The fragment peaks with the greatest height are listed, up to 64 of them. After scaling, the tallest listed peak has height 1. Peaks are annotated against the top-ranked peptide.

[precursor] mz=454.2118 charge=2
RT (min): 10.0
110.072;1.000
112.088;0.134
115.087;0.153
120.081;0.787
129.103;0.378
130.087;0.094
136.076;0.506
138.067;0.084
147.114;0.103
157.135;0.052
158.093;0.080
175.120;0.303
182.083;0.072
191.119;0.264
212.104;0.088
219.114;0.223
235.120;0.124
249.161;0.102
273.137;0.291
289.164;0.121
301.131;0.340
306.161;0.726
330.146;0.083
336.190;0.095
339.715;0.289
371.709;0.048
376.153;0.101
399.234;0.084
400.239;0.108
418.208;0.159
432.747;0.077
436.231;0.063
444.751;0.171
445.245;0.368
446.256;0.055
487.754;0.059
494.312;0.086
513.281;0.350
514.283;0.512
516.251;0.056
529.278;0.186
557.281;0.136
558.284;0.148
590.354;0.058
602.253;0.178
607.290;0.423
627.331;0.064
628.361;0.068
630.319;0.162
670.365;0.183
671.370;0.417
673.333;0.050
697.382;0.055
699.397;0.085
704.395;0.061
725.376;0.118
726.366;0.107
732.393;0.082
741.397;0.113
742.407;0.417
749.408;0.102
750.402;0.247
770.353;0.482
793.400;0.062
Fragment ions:
y1 +R: 175.120
y2 +M: 306.161
y5 +SVD: 607.290
y6 +Y: 770.353
b2 +HY: 301.131
b5 +SVD: 602.253
y1-NH3: 158.093
a2: 273.137
imm H: 110.072
imm R-NH3: 112.088
imm Y: 136.076
Best hit: HYSVDMR (probable)
Mods: none
Formula: C38H58N12O12S
Theoretical neutral mass: 906.4018 Da
Explained intensity: 35%
Bond coverage: 4 of 6
Taxon: Acididesulfobacillus acetoxydans
Measured neutral mass: 906.409 Da

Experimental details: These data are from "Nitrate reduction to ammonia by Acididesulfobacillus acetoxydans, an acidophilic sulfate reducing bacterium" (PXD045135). Origin (species): Acididesulfobacillus acetoxydans. The sample: strain: DSM 29876; material: cells; medium: anoxic basal medium with glycerol and yeast extract; time: mid-exponential phase; treatment: sulfate as electron acceptor (20 mM sulfate). Protease: trypsin. Fragmentation: HCD; instrument: Orbitrap Exploris 480.